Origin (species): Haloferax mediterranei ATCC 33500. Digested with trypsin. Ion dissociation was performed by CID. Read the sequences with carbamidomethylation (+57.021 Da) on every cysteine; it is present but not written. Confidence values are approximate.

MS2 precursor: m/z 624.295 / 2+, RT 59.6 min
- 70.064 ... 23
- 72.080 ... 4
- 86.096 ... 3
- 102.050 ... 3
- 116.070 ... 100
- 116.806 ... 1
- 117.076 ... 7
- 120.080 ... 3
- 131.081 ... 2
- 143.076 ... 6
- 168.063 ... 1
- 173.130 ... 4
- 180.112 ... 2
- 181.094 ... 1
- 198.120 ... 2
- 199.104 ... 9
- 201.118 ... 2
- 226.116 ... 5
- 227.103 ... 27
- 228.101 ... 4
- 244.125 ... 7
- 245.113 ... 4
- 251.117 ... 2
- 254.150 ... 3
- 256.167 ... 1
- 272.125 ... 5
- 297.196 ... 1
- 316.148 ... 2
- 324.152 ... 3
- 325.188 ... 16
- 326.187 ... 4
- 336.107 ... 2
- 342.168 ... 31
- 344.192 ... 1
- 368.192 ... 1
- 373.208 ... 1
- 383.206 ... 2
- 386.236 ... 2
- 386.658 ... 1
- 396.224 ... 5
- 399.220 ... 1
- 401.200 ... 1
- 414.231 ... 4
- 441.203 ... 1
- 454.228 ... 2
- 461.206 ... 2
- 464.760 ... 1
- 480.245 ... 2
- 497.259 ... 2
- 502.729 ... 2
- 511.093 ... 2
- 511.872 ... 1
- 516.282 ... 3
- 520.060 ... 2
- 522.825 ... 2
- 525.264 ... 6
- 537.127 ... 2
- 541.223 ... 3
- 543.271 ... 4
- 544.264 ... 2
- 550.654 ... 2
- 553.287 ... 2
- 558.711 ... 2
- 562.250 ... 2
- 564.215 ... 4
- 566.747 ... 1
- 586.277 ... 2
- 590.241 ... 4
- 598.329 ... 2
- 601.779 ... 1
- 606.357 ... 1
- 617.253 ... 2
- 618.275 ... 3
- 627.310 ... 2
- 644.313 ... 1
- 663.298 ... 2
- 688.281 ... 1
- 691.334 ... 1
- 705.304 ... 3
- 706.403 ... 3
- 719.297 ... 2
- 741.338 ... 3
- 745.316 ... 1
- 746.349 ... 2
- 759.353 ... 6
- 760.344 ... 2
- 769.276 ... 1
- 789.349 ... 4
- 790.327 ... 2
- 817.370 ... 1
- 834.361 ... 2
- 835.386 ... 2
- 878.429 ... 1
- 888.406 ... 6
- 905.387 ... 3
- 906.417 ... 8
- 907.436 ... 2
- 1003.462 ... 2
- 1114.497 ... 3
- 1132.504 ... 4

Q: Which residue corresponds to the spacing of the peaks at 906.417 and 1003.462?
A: gap=97.045; residue=proline (P); residue mass=97.053

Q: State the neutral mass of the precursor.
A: Applying (m/z − 1.00728) × 2 yields 1246.575 Da.

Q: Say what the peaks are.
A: 116.070 y1 | 245.113 y2 | 342.168 y3 | 705.304 y6 | 834.361 y7 | 905.387 y8 | 244.125 b3 | 414.231 b5 | 543.271 b6 | 644.313 b7 | 759.353 b8 | 906.417 b9 | 1003.462 b10 | 1132.504 b11 | 227.103 y2-H2O | 324.152 y3-H2O | 226.116 b3-H2O | 325.188 b4-H2O | 396.224 b5-H2O | 525.264 b6-H2O | 741.338 b8-H2O | 888.406 b9-H2O | 1114.497 b11-H2O | 386.236 a5 | 401.200 int TVAE | 70.064 immonium P | 72.080 immonium V | 120.080 immonium F | 117.076 y1 isotope

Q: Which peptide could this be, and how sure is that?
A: {"AATVAETDFPEP": "99%"}

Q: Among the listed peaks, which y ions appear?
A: y1, y2, y3, y6, y7 and y8.

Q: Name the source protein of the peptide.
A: (2Fe-2S)-binding protein (fdx, I3R5R2), residues 45 to 56.

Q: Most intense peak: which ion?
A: Identity of m/z 116.070: y1 - the last residue (P), charge 1+.